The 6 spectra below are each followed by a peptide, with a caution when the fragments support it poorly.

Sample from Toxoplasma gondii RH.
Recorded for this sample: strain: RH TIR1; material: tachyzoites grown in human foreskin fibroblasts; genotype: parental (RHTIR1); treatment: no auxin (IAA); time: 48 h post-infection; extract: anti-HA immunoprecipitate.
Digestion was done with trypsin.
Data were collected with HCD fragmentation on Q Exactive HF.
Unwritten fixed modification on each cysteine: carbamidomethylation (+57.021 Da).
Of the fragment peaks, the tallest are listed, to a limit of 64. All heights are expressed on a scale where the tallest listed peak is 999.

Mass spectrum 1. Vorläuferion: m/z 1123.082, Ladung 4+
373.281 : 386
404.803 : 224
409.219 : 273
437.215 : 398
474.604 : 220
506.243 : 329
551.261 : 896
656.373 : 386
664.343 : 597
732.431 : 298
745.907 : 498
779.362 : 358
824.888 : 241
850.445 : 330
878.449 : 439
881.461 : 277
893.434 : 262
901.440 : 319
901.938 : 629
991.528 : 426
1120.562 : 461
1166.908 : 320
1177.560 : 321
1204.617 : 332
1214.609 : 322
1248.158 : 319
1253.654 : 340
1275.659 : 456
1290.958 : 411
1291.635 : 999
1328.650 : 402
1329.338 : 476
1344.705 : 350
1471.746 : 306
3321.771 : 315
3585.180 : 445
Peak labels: 373.281 = y3, 732.431 = y6, 1166.908 = y31^3, 1204.617 = y32^3, 437.215 = b4, 551.261 = b5, 664.343 = b6, 779.362 = b7, 878.449 = b8, 991.528 = b9, 1120.562 = b10, 1291.635 = b12, 1329.338 = b36^3, 901.440 = y16-NH3^2, 409.219 = a4, 850.445 = a8, 901.938 = y16-NH3^2 iso1
ID: LGEHNIDVLEGNE(+14.02)QFINAAKIITHPNFNGNTLDNDIMLIK (confidence 10%); LGEHNIDVLEGNEQFINAAK(+14.02)IITHPNFNGNTLDNDIMLIK (confidence 10%); LGEHNIDVLEGNEQFINAAKIITHPNFNGNTLD(+14.02)NDIMLIK (confidence 10%)
The fragments leave the site open.

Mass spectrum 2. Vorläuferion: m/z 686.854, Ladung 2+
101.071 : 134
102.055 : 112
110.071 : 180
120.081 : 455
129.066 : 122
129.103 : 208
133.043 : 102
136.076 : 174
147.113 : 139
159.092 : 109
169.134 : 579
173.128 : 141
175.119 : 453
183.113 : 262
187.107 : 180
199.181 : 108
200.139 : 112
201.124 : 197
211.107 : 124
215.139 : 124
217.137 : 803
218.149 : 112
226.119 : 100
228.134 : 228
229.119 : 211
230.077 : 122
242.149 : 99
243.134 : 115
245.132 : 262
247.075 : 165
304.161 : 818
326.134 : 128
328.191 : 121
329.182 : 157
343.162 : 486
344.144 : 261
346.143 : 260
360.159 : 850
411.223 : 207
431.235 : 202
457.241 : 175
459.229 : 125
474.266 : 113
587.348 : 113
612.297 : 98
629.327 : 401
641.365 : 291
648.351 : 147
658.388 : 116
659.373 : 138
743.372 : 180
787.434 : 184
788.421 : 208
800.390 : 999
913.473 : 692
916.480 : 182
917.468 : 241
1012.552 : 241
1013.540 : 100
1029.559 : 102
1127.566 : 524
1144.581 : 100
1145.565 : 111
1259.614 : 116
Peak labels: 147.113 = y1, 218.149 = y2, 474.266 = y4, 587.348 = y5, 658.388 = y6, 787.434 = y7, 916.480 = y8, 1029.559 = y9, 1144.581 = y10, 1259.614 = y11, 229.119 = b2, 344.144 = b3, 129.103 = y1-H2O, 200.139 = y2-H2O, 329.182 = y3-NH3, 457.241 = y4-NH3, 641.365 = y6-NH3, 1127.566 = y10-NH3, 211.107 = b2-H2O, 326.134 = b3-H2O, 201.124 = a2, 101.071 = Imm-Q, 102.055 = Imm-E
ID: LN(+0.98)DLEEALQQAK (confidence 80%); LNDLEEALQQAK picked at isotope +1 (confidence 10%)
From protein: Keratin, type II cytoskeletal 2 epidermal (KRT2, P35908)
Protein positions: 442-453

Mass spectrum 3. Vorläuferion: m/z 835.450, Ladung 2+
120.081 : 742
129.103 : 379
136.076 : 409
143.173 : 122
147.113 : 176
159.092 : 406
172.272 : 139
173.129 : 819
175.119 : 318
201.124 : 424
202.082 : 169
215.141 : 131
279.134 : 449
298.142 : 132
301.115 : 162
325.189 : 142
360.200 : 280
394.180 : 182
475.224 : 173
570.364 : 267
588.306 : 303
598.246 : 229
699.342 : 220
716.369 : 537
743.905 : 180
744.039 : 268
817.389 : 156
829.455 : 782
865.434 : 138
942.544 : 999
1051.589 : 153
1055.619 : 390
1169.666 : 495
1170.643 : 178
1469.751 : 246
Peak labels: 175.119 = y1, 360.200 = y3, 475.224 = y4, 588.306 = y5, 716.369 = y6, 829.455 = y7, 942.544 = y8, 1055.619 = y9, 1169.666 = y10, 1469.751 = y13, 201.124 = b2, 699.342 = y6-NH3, 298.142 = b3-H2O, 598.246 = b6-NH3, 173.129 = a2, 301.115 = internal DNA
ID: TVDNANILLQIDNAR (confidence 99%)
Calculated mass: 1668.8795 Da
Explained intensity: 58%
From protein: Keratin, type I cytoskeletal 17 (KRT17, Q04695)
Protein positions: 149-163
Termini: one end was not made by the enzyme

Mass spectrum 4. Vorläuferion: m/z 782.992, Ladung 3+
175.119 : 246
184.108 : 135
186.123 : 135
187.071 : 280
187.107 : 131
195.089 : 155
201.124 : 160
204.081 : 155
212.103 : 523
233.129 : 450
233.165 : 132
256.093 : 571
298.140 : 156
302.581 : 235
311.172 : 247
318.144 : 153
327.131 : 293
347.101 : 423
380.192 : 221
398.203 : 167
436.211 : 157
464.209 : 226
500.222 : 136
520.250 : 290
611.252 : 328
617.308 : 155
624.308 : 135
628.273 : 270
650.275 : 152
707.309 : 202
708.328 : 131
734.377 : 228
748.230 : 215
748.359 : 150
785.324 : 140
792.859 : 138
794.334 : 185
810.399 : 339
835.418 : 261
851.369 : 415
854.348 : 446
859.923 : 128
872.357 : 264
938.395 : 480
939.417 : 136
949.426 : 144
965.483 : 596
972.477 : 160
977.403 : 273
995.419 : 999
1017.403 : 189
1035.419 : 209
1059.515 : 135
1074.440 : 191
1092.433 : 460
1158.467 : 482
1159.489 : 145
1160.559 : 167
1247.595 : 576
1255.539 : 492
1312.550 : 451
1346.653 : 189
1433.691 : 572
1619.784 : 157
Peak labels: 175.119 = y1, 464.209 = y4, 707.309 = y6, 794.334 = y7, 851.369 = y8, 938.395 = y9, 995.419 = y10, 1158.467 = y11, 1255.539 = y12, 628.273 = y12^2, 1312.550 = y13, 195.089 = b2, 611.252 = b7, 785.324 = b9, 872.357 = b10, 1035.419 = b11, 1092.433 = b12, 977.403 = y10-H2O, 854.348 = b10-H2O, 1017.403 = b11-H2O, 1074.440 = b12-H2O, 318.144 = internal YGP
ID: HGSGSGQSSSYGPYGSGSGWS(+27.99)SSR (confidence 30%); HGSGSGQSSSYGPYGSGSGWSS(+27.99)SR (confidence 30%); HGSGSGQSSSYGPYGSGSGWSSS(+27.99)R (confidence 30%)
The fragments leave the site open.
From protein: Hornerin (HRNR, Q86YZ3)
Protein positions: 1954-1977

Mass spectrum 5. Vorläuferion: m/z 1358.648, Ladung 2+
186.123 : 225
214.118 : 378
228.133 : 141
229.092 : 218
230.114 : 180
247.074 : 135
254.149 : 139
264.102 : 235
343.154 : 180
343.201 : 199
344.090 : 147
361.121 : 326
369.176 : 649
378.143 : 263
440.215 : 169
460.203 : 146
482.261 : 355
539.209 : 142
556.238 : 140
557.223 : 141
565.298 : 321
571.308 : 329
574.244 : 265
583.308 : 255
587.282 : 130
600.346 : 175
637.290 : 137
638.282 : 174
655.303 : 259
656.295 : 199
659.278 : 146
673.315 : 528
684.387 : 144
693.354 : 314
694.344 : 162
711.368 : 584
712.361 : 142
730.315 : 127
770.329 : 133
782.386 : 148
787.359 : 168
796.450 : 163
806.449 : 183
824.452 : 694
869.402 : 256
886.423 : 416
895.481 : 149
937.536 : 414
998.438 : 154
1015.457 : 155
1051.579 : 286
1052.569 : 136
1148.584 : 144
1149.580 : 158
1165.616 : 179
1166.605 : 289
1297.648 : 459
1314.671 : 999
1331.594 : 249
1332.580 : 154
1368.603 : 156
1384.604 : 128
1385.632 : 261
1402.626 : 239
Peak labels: 264.102 = y2, 378.143 = y3, 1314.671 = y12, 214.118 = b2, 574.244 = b6, 673.315 = b7, 787.359 = b8, 886.423 = b9, 1015.457 = b10, 1331.594 = b13, 1402.626 = b14, 247.074 = y2-NH3, 361.121 = y3-NH3, 587.282 = y5-NH3, 1297.648 = y12-NH3, 556.238 = b6-H2O, 557.223 = b6-NH3, 655.303 = b7-H2O, 656.295 = b7-NH3, 770.329 = b8-NH3, 869.402 = b9-NH3, 998.438 = b10-NH3, 1384.604 = b14-H2O, 186.123 = a2, 228.133 = internal LN, 229.092 = internal NN, 230.114 = internal TQ, 254.149 = internal PGV, 369.176 = internal PGVD, 482.261 = internal PGVDL, 583.308 = internal PGVDLT
ID: NVSTGDVNVEMNAAPGVDLTQLLNNM (confidence 90%)
Calculated mass: 2715.2844 Da
Explained intensity: 54%
From protein: Keratin, type I cytoskeletal 10 (KRT10, P13645)
Protein positions: 296-321
Termini: one end was not made by the enzyme

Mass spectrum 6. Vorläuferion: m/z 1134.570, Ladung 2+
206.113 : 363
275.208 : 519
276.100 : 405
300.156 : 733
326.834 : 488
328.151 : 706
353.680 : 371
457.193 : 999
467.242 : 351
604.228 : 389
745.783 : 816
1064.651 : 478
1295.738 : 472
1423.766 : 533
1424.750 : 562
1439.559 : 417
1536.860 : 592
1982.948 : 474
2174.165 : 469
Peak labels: 275.208 = y2, 1423.766 = y12, 1536.860 = y13, 328.151 = b3, 457.193 = b4, 604.228 = b5, 300.156 = a3, 276.100 = internal M(+15.99)Q
ID: (+27.99)-ADLEM(+15.99)QIESLTEELAYLKK (confidence 40%)